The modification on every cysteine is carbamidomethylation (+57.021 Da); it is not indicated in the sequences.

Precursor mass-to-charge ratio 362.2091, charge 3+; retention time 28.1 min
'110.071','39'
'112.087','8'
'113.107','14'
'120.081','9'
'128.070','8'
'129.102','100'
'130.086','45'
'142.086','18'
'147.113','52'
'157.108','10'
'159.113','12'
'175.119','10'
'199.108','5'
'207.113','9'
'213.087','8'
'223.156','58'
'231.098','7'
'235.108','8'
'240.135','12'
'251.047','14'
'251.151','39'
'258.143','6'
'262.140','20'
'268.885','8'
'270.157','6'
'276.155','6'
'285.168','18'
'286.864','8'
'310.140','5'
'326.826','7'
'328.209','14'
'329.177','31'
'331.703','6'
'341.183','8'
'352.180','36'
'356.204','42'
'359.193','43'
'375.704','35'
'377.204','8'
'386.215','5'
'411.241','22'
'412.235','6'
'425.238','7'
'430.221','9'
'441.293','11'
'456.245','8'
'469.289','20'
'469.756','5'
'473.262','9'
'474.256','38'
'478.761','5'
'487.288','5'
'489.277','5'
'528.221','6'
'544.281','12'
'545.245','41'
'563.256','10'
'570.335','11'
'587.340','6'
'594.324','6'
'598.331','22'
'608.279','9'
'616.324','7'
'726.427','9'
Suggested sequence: RQALEKPDK
Probability correct: 0.99
Explained intensity: 41%
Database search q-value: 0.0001
Species: Dehalobacter restrictus
Precursor neutral mass: 1083.605 Da
Order taken from the database: R1-Q2
Matched peaks: y1 147.113, y2 262.140, y3 359.193, y4 487.288, y5 616.324, b2 285.168, b3 356.204, b4 469.289, b5 598.331, b6 726.427, b8++ 469.756, y1-H2O 129.102, y1-NH3 130.086, y3-H2O 341.183, y8-NH3++ 456.245, a3 328.209, a4 441.293, a5 570.335, R-NH3 immonium 112.087

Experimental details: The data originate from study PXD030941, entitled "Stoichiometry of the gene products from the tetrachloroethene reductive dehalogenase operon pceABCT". The biological material was derived from Dehalobacter restrictus. The proteins had been digested by trypsin. Instrument: Orbitrap Exploris 480, HCD.